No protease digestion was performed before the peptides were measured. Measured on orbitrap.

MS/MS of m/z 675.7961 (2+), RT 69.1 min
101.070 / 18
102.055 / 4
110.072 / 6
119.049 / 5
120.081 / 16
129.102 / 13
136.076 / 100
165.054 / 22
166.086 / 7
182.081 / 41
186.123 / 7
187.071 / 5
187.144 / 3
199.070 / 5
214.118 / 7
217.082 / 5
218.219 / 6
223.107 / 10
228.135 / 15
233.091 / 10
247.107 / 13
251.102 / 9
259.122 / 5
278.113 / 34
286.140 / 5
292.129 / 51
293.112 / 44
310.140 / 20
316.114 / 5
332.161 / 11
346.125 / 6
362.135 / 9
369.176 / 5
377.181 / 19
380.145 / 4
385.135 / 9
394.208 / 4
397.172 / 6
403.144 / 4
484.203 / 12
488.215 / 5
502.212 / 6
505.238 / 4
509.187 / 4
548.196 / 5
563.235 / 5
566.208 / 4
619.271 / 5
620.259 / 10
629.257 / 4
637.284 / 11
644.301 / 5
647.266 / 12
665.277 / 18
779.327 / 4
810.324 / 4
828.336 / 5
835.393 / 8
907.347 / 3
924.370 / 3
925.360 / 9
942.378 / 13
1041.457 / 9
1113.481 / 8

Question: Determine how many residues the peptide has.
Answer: Length: 11 residues.

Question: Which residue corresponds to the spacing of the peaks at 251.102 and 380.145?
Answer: Spacing 129.043 -> glutamate (E), residue mass 129.043.

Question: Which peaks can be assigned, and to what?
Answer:
182.081: y1 +Y
310.140: y2 +Q
251.102: b2 +YS
380.145: b3 +E
509.187: b4 +E
566.208: b5 +G
665.277: b6 +V
828.336: b7 +Y
942.378: b8 +N
1041.457: b9 +V
292.129: y2-H2O
293.112: y2-NH3
505.238: y4-H2O
233.091: b2-H2O
362.135: b3-H2O
548.196: b5-H2O
647.266: b6-H2O
810.324: b7-H2O
924.370: b8-H2O
925.360: b8-NH3
223.107: a2
637.284: a6
186.123: internal-NV-CO
187.071: internal-EG
199.070: internal-SE-H2O
214.118: internal-NV
217.082: internal-SE
228.135: internal-VQ
278.113: internal-YN
286.140: internal-EGV
316.114: internal-EEG
346.125: internal-SEE
377.181: internal-VYN
403.144: internal-SEEG
101.070: Imm-Q
102.055: Imm-E
136.076: Imm-Y

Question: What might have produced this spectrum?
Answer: YSEEGVYNVQY (prob. 99%)

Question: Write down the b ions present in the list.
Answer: b2, b3, b4, b5, b6, b7, b8 and b9.

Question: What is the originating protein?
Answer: Palmitoyl-protein thioesterase ABHD10, mitochondrial (ABHD10, Q9NUJ1), residues 209 to 219.

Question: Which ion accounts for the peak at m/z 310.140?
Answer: m/z 310.140 is assigned as y2, that is, the last 2 residues (QY), charge 1+.